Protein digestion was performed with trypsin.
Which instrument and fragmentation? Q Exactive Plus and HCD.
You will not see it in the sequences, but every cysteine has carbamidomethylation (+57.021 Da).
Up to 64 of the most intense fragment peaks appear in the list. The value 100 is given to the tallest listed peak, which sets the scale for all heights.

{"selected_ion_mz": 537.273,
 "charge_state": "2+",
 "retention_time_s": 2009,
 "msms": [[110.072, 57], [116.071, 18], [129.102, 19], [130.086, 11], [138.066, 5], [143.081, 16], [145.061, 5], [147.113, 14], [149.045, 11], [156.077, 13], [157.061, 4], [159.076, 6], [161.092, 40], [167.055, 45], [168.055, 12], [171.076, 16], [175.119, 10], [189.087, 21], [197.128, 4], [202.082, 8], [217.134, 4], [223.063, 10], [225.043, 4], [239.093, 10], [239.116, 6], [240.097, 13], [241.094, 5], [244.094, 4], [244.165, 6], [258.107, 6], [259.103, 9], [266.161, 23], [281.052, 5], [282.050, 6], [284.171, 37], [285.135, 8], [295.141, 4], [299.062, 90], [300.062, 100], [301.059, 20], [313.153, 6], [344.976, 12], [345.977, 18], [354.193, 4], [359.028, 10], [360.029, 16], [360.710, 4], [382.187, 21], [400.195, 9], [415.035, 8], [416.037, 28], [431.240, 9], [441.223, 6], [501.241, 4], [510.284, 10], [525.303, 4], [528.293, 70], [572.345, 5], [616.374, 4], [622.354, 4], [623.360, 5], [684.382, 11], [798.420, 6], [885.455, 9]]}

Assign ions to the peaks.
147.113 is y1; 284.171 is y2; 431.240 is y3; 528.293 is y4; 684.382 is y6; 798.420 is y7; 885.455 is y8; 189.087 is b2; 129.102 is y1-H2O; 130.086 is y1-NH3; 266.161 is y2-H2O; 510.284 is y4-H2O; 171.076 is b2-H2O; 258.107 is b3-H2O; 161.092 is a2; 241.094 is int(SNG-H2O); 259.103 is int(SNG); 382.187 is int(PFH); 110.072 is immonium H

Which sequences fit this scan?
TSSNGVPFHK (confident, 99%)

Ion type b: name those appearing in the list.
b2.

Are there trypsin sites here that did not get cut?
There are none.